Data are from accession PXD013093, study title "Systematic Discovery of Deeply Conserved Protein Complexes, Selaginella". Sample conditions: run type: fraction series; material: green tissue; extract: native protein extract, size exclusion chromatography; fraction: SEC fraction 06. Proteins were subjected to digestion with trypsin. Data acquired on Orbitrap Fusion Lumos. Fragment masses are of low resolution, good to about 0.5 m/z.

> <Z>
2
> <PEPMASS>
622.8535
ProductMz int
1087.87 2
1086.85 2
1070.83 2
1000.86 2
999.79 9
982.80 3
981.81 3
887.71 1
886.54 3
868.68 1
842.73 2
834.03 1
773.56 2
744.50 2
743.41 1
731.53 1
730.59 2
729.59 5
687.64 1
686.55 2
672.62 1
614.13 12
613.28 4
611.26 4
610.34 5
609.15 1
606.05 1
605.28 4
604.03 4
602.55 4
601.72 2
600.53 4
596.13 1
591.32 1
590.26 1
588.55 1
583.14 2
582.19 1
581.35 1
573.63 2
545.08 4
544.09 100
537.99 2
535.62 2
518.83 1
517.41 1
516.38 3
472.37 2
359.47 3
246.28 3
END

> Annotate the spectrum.
246.28: y2+
359.47: y3+
472.37: y4+
516.38: b5+
517.41: b5+ isotope
544.09: y9++
600.53: y5+
601.72: y5+ isotope
614.13: parent-H2O++
729.59: y6+
730.59: y6+ isotope
773.56: b7+
842.73: y7+
886.54: b8+
887.71: b8+ isotope
981.81: b9-H2O+
999.79: b9+
1000.86: b9+ isotope
1070.83: b10+
1086.85: y9+

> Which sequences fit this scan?
SAPFLEQLLAR, probability 99%

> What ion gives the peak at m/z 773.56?
m/z 773.56 = b7+; the first 7 residues (SAPFLEQ), charge 1+.

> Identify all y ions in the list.
y2, y3, y4, y5, y6, y7 and y9.